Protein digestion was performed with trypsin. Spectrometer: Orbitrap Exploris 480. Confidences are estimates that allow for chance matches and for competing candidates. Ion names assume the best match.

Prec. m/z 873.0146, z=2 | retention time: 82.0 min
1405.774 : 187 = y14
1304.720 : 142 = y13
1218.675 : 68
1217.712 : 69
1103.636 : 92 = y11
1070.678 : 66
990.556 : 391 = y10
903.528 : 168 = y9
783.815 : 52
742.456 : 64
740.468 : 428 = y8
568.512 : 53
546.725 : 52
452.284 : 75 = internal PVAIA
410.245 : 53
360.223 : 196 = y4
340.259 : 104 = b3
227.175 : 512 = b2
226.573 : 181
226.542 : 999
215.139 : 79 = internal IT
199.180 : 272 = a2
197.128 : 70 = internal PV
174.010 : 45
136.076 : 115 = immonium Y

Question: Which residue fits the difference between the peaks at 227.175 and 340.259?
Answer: Observed 113.084, residue mass 113.084, matched to leucine or isoleucine (L/I).

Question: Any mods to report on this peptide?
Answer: Modifications to report: none.

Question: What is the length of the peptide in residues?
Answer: The peptide is 17 residues long.

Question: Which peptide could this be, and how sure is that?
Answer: LLITSNLSYPVAIAAAK
P(correct): 99%
Close rivals: none found

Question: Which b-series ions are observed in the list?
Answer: b2 and b3.

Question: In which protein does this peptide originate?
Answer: Acetyl-CoA synthetase-like protein (FOMPIDRAFT_1144338, S8EBM3, Fomitopsis schrenkii), residues 128 to 144.

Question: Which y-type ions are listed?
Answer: y4, y8, y9, y10, y11, y13 and y14.